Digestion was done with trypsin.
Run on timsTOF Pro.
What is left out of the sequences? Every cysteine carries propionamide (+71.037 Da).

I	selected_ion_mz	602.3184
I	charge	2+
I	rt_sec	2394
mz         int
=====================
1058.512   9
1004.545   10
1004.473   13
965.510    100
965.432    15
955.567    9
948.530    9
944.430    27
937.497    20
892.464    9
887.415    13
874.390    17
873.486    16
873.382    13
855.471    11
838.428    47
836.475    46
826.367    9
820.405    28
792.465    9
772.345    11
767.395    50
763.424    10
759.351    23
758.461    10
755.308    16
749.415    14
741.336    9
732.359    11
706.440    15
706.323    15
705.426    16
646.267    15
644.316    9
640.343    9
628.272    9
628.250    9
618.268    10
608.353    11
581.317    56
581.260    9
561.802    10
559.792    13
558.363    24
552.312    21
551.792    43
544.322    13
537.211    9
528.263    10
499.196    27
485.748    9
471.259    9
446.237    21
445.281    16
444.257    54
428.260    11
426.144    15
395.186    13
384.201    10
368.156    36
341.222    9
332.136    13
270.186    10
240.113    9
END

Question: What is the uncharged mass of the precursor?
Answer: Neutral mass: 1202.622 Da; formula: (m/z − 1.00728) × 2.

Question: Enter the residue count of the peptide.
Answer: The peptide has 10 residues.

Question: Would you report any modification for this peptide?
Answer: None.

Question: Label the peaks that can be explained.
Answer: 368.156 = b3; 445.281 = y4; 446.237 = FINA internal; 499.196 = b4; 551.792 = y9 2+; 558.363 = y5; 618.268 = a5; 628.250 = b5-H2O; 646.267 = b5; 705.426 = y6; 741.336 = b6-H2O; 759.351 = b6; 836.475 = y7; 873.382 = b7; 944.430 = b8; 965.510 = y8

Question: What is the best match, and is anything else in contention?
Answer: THEMFINAIK
Assignment confidence: almost certain, 99%

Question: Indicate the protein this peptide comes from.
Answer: Brefeldin A-inhibited guanine nucleotide-exchange protein 2 (ARFGEF2, Q9Y6D5), residues 424 to 433.

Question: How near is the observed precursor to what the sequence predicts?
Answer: Taking 602.3132 as the calculated m/z, the error equals +8.7 ppm.